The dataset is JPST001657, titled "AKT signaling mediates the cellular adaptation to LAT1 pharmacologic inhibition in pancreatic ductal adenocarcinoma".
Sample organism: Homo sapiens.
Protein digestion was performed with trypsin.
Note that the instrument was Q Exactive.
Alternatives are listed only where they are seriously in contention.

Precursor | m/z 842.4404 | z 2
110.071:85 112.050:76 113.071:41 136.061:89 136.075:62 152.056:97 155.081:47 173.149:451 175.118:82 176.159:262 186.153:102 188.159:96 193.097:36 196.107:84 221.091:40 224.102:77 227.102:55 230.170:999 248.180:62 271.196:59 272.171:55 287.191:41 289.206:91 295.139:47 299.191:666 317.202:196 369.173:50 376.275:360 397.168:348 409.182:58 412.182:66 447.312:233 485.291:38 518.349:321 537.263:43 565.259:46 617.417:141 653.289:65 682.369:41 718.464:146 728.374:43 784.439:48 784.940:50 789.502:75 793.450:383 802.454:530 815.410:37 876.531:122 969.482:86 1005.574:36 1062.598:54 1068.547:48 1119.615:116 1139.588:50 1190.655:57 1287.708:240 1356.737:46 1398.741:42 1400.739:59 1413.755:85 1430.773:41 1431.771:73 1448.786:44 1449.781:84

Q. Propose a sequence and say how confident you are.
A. {"[TMT6plex]-S[Phospho]PAGGESATVAAK[TMT6plex]": 0.99}

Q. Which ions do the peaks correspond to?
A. 230.170 is tag ion | 793.450 is precursor-H3PO4++ | 376.275 is y1 | 397.168 is b1 | 518.349 is y3 | 1287.708 is y12 | 447.312 is y2 | 718.464 is y5 | 617.417 is y4 | 876.531 is y7 | 1119.615 is y10 | 969.482 is b9-H3PO4 | 789.502 is y6 | 412.182 is internal PAGGE | 1190.655 is y11 | 1062.598 is y9 | 1139.588 is b11-H3PO4 | 369.173 is a1 | 1068.547 is b10-H3PO4 | 565.259 is b3 | 537.263 is a3 | 1005.574 is y8

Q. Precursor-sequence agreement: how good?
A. Since the calculated m/z is 842.4396, the error works out to +1.0 ppm.